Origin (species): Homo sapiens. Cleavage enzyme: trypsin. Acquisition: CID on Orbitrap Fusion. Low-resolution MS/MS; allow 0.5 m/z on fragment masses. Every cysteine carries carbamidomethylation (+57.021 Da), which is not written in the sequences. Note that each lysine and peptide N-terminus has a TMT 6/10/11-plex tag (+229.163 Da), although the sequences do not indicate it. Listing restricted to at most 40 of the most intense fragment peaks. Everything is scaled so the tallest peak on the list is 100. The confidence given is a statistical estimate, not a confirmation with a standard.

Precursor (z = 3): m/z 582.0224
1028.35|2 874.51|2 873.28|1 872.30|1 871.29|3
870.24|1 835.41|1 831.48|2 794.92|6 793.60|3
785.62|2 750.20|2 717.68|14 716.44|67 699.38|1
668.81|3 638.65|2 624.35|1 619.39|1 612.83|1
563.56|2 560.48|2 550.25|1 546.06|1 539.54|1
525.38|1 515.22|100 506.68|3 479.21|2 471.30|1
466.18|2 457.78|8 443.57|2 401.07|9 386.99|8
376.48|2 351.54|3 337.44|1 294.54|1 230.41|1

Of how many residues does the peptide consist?
Peptide length = 11 residues.

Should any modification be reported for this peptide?
Negative.

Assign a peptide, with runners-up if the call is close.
{"KNVIDPPIYAR": "99%"}

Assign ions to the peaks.
351.54 (b2++), 401.07 (b3++), 515.22 (b5++), 563.56 (b6++), 668.81 (b8++), 716.44 (y6+), 750.20 (b9++)

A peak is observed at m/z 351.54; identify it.
The signal at m/z 351.54 corresponds to b2++, namely the first 2 residues (KN), charge 2+.

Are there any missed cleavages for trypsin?
n = 1; after K1.

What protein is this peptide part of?
EGF-like repeat and discoidin I-like domain-containing protein 3 (EDIL3, O43854), residues 444 to 454.